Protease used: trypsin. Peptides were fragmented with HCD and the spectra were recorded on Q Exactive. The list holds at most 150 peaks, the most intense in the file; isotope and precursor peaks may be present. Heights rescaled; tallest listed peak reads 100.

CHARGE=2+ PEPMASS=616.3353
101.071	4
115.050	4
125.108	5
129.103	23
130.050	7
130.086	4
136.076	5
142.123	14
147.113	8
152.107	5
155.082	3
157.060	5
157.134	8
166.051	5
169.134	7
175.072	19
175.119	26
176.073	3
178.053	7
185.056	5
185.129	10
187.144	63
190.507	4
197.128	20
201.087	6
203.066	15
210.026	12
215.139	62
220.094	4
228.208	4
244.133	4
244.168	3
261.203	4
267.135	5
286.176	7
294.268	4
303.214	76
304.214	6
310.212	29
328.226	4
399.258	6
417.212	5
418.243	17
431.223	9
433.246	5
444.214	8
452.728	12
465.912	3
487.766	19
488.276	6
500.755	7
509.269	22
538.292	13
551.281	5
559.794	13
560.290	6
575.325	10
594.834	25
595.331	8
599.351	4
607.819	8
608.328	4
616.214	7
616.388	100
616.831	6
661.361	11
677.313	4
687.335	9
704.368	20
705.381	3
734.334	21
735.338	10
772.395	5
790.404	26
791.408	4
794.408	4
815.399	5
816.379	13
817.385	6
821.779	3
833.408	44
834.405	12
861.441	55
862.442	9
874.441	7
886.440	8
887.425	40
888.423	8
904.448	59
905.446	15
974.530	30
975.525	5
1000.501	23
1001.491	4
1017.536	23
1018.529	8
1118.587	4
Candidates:
1. LTIAEER[Deamidated]DKR [0.90]
Mods: citrullination on R7 | Calculated monoisotopic mass: 1230.6568 Da | Precursor error: -0.6 ppm | Explained intensity: 54% | Backbone bonds with an ion: 9 of 9 | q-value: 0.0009 | Residues whose order the peaks leave open: none
Peak labels: y1 (175.12), y2 (303.21), y3 (418.24), y4 (575.33), y5 (704.37), y6 (833.41), y6^2 (417.21), y7 (904.45), y7^2 (452.73), y8 (1017.54), y8^2 (509.27), y9 (1118.59), y9^2 (559.79), b2 (215.14), b3 (328.23), b4 (399.26), y5-17 (687.34), y6-18 (815.40), y6-17 (816.38), y7-18 (886.44), y7-17 (887.43), y7-17^2 (444.21), y8-17 (1000.50), y8-17^2 (500.76), y9-17^2 (551.28), b2-18 (197.13), b3-18 (310.21), a2 (187.14), parent-17^2 (607.82), IA-28 internal (157.13), IA internal (185.13), AE internal (201.09), TIA internal (286.18), y2+i (304.21), y6-17+i (817.39), y6+i (834.41), y7-17+i (888.42), y7+i (905.45)